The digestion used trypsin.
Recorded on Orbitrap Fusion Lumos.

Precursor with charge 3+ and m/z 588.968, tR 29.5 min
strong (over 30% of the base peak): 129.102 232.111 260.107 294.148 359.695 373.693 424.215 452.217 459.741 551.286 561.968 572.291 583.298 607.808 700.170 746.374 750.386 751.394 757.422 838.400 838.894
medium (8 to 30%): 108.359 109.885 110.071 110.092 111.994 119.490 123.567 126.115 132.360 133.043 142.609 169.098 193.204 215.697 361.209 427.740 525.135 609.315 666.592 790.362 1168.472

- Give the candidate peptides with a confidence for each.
  C[Carbamidomethyl]VVHIHTPAGAAVSAM[Oxidation]K
Conf.: very high

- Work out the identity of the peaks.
  294.148: y2; 452.217: y4; 551.286: y5; 750.386: y8; 459.741: y10²⁺; 260.107: b2; 609.315: b5; 746.374: b6; 373.693: b6²⁺; 424.215: b7²⁺; 572.291: b11²⁺; 607.808: b12²⁺; 129.102: y1-H2O; 757.422: y9-CH4SO; 427.740: y10-CH4SO²⁺; 133.043: a1; 232.111: a2; 583.298: precursor-NH3³⁺; 169.098: internal-PA; 110.071: imm. H

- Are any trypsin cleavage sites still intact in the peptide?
  Count: 0.